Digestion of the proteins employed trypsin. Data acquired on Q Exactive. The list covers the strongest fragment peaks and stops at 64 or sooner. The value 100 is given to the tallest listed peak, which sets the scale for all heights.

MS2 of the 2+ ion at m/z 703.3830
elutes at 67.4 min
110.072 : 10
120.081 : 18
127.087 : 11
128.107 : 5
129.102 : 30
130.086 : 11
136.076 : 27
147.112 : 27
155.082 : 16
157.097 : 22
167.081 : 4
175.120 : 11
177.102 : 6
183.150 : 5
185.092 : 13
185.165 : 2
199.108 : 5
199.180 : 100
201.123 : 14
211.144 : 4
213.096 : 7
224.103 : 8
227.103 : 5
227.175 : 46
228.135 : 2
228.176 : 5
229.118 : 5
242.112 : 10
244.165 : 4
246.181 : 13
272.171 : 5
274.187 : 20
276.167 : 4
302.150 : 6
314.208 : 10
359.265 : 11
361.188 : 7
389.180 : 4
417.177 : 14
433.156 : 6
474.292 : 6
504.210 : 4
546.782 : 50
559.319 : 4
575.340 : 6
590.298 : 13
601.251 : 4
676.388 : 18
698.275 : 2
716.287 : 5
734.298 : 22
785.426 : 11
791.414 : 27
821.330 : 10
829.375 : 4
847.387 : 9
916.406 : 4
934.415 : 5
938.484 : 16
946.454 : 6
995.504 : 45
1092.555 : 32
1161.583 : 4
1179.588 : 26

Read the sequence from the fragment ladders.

Precursor: m/z 703.3830; charge: 2+; neutral mass: 1404.751 Da.

y series, reading in from the C-terminus, initial value water plus a proton (19.018):
y1 147.112: +128.094 = K
y2 246.181: +99.069 = V
y3 359.265: +113.084 = L/I
y4 474.292: +115.027 = D
y5 575.340: +101.048 = T
y6 676.388: +101.048 = T
y7 791.414: +115.026 = D
y8 938.484: +147.070 = F
y9 995.504: +57.020 = G
y10 1092.555: +97.051 = P
y11 1179.588: +87.033 = S
Gap from the last y ion to MH+: 226.17 = perhaps L/I + L/I

The b series is read from the N-terminus and starts from a proton (1.007):
b2 227.175: +226.168 = perhaps L/I + L/I
b3 314.208: +87.033 = S

The steps fix [226.168 Da]SPGFDTTDLVK, where a mass stands for residues that they leave open. Read L as L or I.

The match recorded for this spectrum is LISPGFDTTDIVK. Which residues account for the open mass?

LI weighs 226.168, for the gap of 226.168.
Its calculated mass is 1404.750 Da, and the precursor gives 1404.751.

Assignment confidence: 0.99
Fragment matches:
* 120.081 = immonium F
* 127.087 = internal PG-28
* 129.102 = y1-18
* 130.086 = y1-17
* 147.112 = y1
* 155.082 = internal PG
* 157.097 = internal SP-28
* 167.081 = internal SP-18
* 185.092 = internal SP
* 199.180 = a2
* 201.123 = internal IS
* 224.103 = internal SPG-18
* 227.175 = b2
* 229.118 = internal DI
* 242.112 = internal SPG
* 246.181 = y2
* 302.150 = internal PGF
* 314.208 = b3
* 359.265 = y3
* 389.180 = internal SPGF
* 417.177 = internal PGFD
* 433.156 = internal DTTD
* 474.292 = y4
* 546.782 = y10^2
* 575.340 = y5
* 590.298 = y11^2
* 676.388 = y6
* 791.414 = y7
* 938.484 = y8
* 995.504 = y9
* 1092.555 = y10
* 1161.583 = y11-18
* 1179.588 = y11